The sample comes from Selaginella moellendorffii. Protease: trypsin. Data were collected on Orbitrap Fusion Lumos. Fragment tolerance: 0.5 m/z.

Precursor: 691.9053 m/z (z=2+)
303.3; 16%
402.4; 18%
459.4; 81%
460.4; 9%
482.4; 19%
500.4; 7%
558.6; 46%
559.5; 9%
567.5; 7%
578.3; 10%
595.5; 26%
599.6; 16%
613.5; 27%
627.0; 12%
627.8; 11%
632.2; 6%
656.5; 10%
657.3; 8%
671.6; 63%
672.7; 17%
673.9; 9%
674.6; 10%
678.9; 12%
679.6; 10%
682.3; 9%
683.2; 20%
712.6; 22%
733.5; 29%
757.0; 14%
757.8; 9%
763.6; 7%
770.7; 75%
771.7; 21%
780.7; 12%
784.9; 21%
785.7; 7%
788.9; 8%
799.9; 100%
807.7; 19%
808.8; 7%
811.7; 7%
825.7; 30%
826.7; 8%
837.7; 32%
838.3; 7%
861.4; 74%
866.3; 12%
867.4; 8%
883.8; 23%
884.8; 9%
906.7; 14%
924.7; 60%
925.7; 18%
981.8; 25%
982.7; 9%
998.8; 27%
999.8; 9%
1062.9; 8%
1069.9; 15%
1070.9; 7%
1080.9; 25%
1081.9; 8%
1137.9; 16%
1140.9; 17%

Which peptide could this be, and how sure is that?
ELAADIVIVGVGAR
Chance of being right: 99%

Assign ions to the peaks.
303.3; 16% y3
402.4; 18% y4
459.4; 81% y5
460.4; 9% y5 isotope
482.4; 19% b5-H2O
500.4; 7% b5
558.6; 46% y6
559.5; 9% y6 isotope
567.5; 7% n/a
578.3; 10% n/a
595.5; 26% b6-H2O
599.6; 16% n/a
613.5; 27% b6
627.0; 12% n/a
627.8; 11% n/a
632.2; 6% n/a
656.5; 10% n/a
657.3; 8% n/a
671.6; 63% y7
672.7; 17% y7 isotope
673.9; 9% n/a
674.6; 10% n/a
678.9; 12% n/a
679.6; 10% n/a
682.3; 9% n/a
683.2; 20% precursor-H2O^2+
712.6; 22% b7
733.5; 29% n/a
757.0; 14% n/a
757.8; 9% n/a
763.6; 7% n/a
770.7; 75% y8
771.7; 21% y8 isotope
780.7; 12% n/a
784.9; 21% n/a
785.7; 7% n/a
788.9; 8% n/a
799.9; 100% n/a
807.7; 19% b8-H2O
808.8; 7% b8-H2O isotope
811.7; 7% n/a
825.7; 30% b8
826.7; 8% b8 isotope
837.7; 32% n/a
838.3; 7% n/a
861.4; 74% n/a
866.3; 12% n/a
867.4; 8% n/a
883.8; 23% y9
884.8; 9% y9 isotope
906.7; 14% b9-H2O
924.7; 60% b9
925.7; 18% b9 isotope
981.8; 25% b10
982.7; 9% b10 isotope
998.8; 27% y10
999.8; 9% y10 isotope
1062.9; 8% b11-H2O
1069.9; 15% y11
1070.9; 7% y11 isotope
1080.9; 25% b11
1081.9; 8% b11 isotope
1137.9; 16% b12
1140.9; 17% y12

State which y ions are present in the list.
y3, y4, y5, y6, y7, y8, y9, y10, y11 and y12.

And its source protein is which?
monodehydroascorbate reductase (NADH) (SELMODRAFT_145962, D8RCP5), residues 249 to 262 (shared; other genes: 1).